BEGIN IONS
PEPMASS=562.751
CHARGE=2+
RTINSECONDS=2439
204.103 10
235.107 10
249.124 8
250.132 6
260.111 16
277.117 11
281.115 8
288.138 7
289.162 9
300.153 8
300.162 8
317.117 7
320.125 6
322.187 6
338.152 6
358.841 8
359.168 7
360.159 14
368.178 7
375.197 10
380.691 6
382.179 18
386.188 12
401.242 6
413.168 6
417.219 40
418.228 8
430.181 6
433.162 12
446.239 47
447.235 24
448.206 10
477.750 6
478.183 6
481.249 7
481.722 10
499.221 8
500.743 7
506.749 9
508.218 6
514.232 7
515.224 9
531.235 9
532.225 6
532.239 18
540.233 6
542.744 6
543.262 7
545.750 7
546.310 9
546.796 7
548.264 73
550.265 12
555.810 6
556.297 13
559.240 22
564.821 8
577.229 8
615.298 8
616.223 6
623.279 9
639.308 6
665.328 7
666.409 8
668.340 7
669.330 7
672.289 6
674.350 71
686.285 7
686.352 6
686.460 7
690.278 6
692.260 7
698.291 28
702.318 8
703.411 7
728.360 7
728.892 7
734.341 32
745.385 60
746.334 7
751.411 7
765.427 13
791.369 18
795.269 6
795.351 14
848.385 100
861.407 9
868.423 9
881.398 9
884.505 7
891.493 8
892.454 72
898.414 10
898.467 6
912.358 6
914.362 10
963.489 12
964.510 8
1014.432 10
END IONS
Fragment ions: 249.124 a2; 277.117 b2; 289.162 y2; 417.219 y3; 531.235 y4-NH3; 548.264 y4; 559.240 b5-H2O; 577.229 b5; 690.278 b6-H2O; 734.341 y5; 791.369 y6; 848.385 y7
Potential peptides:
1) EFGGWMQNR (99%)
Modified residues: none
Bonds covered: 6 of 8
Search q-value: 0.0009
Measured neutral mass: 1123.487 Da
Order not shown by the fragments: E1-F2, N8-R9

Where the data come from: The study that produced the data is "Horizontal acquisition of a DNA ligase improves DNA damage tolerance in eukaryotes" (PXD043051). Sample from Adineta vaga. Conditions of this sample: material: whole animal soluble protein extract. Protease: trypsin. Instrument of acquisition: timsTOF Pro.